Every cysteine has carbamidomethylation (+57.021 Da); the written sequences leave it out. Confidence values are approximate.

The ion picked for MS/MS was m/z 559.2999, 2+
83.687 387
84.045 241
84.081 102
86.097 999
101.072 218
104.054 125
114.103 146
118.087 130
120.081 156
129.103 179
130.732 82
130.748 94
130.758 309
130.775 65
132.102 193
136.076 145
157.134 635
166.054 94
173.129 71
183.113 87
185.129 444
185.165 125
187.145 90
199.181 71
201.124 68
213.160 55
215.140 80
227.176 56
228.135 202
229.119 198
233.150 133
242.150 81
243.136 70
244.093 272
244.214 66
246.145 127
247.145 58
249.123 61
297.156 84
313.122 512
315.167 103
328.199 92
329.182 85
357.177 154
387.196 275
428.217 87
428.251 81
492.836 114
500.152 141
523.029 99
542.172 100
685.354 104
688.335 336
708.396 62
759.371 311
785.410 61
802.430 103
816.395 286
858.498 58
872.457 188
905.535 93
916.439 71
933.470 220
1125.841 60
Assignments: [(84.05, "imm(E-H2O)"), (84.08, "imm(K-NH3)"), (86.10, "imm(L/I)"), (101.07, "imm(Q)"), (104.05, "imm(M)"), (118.09, "y1"), (157.13, "a2"), (185.13, "b2"), (228.14, "y2-H2O"), (229.12, "y2-NH3"), (246.15, "y2"), (315.17, "int(KDA)"), (428.22, "b8-NH3^2"), (428.25, "int(KDAL)"), (688.34, "b6"), (759.37, "b7"), (785.41, "y7-NH3"), (802.43, "y7"), (872.46, "b8"), (916.44, "y8-NH3"), (933.47, "y8")]
Best hit: ALMEKDALQV
ID confidence: firm, 99%
Mods: none
Molecular formula: C48H84N12O16S
Mass error: +0.3 ppm
Share of listed intensity explained: 47%
Cleavages seen: 6 of 9
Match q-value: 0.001
From protein: Ras-related protein Rab-34 (RAB34, Q9BZG1)
Residues the ladder does not order: A1-L2, E4-D6

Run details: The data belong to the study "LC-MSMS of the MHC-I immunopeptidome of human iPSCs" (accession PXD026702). Organism(s): Homo sapiens. The samples were not digested with a protease. Note that the instrument was Q Exactive HF.